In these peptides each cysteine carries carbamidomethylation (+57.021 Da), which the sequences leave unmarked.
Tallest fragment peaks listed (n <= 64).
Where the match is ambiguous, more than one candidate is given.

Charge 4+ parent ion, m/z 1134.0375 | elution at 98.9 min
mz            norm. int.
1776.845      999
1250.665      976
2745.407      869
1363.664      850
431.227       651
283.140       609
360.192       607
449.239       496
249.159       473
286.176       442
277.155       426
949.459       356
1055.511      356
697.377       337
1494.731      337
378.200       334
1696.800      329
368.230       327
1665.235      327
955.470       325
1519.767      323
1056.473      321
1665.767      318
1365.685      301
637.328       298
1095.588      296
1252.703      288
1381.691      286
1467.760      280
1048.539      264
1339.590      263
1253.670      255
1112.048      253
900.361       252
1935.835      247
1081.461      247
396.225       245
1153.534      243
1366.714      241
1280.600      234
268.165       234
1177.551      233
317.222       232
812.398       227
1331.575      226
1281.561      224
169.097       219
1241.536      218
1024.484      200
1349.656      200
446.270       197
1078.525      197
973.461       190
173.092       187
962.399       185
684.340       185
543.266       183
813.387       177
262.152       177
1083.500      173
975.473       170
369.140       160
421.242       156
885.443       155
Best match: YLTALPANIM(ox)TPTIFGHHCAEELCPCGVSVEVHDHNWIK, 0.90
Mods: oxidation on M10
Molecular formula: C200H302N54O59S4
Backbone bonds with an ion: 12 of 38
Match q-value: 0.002
From protein: Cytosol aminopeptidase (g.14109, A0A1B6FE83)
Measured neutral mass: 4532.121 Da
Annotation: [(249.159, "a2"), (268.165, "internal-LTA-H2O"), (277.155, "b2"), (283.140, "internal-PAN"), (286.176, "internal-LTA"), (360.192, "b3-H2O"), (378.200, "b3"), (396.225, "internal-LPAN"), (421.242, "a4"), (431.227, "b4-H2O"), (446.270, "y3"), (449.239, "b4"), (697.377, "y5"), (812.398, "y6"), (949.459, "y7"), (1024.484, "b27+++"), (1048.539, "y8"), (1363.664, "y11"), (1519.767, "y13"), (1776.845, "y15")]

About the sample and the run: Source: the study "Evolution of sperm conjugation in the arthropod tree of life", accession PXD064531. The peptides come from proteins digested with trypsin. Instrument: Orbitrap Fusion Lumos.